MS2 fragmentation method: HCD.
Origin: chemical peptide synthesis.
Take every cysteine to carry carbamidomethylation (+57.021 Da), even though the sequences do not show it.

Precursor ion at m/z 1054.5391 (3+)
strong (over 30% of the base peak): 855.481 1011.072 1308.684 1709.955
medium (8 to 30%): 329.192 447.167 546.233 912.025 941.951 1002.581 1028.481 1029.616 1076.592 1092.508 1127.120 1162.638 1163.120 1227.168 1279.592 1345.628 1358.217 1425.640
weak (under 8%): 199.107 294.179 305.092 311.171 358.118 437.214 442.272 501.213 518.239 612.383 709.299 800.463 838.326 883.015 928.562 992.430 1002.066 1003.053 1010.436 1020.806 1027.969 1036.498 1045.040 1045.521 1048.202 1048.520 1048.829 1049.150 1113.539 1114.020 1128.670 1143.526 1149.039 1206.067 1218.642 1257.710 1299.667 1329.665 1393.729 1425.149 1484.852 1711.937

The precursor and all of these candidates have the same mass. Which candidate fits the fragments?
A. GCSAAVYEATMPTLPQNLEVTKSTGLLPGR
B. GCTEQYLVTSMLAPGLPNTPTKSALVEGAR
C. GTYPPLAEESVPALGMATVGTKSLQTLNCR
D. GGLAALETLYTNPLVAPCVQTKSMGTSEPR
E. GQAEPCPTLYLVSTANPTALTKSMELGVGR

A (GCSAAVYEATMPTLPQNLEVTKSTGLLPGR).

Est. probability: 0.99
Fragment ions:
- 329.19: y3
- 442.27: y4
- 612.38: y6
- 800.46: y8
- 928.56: y9
- 1029.62: y10
- 1128.67: y11
- 1257.71: y12
- 1484.85: y14
- 1709.96: y16
- 855.48: y16^2
- 912.03: y17^2
- 1011.07: y19^2
- 1076.59: y20^2
- 1127.12: y21^2
- 1162.64: y22^2
- 1227.17: y23^2
- 1308.68: y24^2
- 1358.22: y25^2
- 1393.73: y26^2
- 305.09: b3
- 447.17: b5
- 546.23: b6
- 709.30: b7
- 838.33: b8
- 1010.44: b10
- 1002.07: y19-18^2
- 1218.64: y23-17^2
- 1299.67: y24-18^2
- 358.12: b4-18
- 992.43: b10-18
- 518.24: a6
- 1048.52: precursor-18^3
- 199.11: internal PT